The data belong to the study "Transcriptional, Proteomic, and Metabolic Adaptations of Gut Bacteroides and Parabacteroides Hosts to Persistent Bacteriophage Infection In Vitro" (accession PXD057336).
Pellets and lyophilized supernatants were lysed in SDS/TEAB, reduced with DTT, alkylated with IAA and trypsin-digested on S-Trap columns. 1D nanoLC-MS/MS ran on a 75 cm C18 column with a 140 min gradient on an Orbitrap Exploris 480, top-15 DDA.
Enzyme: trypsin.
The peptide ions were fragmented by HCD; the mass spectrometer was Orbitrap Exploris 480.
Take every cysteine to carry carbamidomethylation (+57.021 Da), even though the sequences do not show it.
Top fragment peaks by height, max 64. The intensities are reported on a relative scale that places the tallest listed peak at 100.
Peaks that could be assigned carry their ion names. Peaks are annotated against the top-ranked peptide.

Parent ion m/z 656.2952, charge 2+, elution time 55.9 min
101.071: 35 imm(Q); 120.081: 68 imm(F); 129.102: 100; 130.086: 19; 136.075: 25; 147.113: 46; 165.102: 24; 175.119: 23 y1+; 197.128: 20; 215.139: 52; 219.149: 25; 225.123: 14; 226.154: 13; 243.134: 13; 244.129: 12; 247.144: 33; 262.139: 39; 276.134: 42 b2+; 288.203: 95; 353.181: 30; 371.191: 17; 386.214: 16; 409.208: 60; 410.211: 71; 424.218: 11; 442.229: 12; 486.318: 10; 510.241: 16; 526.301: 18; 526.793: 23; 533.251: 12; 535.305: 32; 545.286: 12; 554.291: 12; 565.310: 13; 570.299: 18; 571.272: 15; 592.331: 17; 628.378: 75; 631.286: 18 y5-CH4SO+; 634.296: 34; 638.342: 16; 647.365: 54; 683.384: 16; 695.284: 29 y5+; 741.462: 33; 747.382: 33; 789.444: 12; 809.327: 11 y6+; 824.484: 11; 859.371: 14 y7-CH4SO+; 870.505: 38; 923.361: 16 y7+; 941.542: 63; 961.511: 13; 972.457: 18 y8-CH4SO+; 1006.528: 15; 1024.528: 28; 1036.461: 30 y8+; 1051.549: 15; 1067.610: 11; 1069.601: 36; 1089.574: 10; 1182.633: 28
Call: FQLNNPM[Oxidation]M[Oxidation]ER [fairly high]
Modified residues: oxidation on M7 and oxidation on M8
Mass error: +0.8 ppm
Explained intensity: 17%
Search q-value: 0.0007
Probably mixed in: EIQAELPKDLR (2+), giving 243.134 is b2+, 288.203 is y2+, 371.191 is b3+, 442.229 is b4+, 571.272 is b5+, 628.378 is y5+, 741.462 is y6+, 870.505 is y7+, 941.542 is y8+, 1024.528 is b9+, 1069.601 is y9+